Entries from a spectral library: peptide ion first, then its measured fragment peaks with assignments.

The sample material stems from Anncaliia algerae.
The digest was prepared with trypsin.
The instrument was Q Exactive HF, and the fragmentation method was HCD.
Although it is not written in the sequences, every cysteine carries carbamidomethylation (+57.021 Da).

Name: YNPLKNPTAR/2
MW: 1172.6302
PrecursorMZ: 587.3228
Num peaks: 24
129.102 24
136.076 75 immonium Y
148.214 7
175.120 12 y1
183.149 40 internal PL-CO
193.755 7
211.144 23 internal PL
216.807 22
233.092 40
261.088 20 b2-NH3
278.114 52 b2
339.236 10
343.701 22 y6^2
385.257 24
440.254 8 y8-NH3^2
444.258 40 y4
448.769 95 y8^2
488.773 8
505.791 19 y9^2
558.298 65 y5
686.390 65 y6
799.483 19 y7
896.531 100 y8
988.645 8
Confidence: secure, 99%

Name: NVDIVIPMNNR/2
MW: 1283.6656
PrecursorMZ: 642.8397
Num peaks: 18
110.071 27
120.081 55
129.102 26
136.076 39
173.129 27
175.119 37 y1
186.124 97 a2
201.123 22
214.119 53 b2
216.238 67
297.523 22
303.548 35
329.145 50 b3
631.295 100 y5
713.138 24
744.375 38 y6
843.448 40 y7
1071.556 37 y9
Confidence: secure, 99%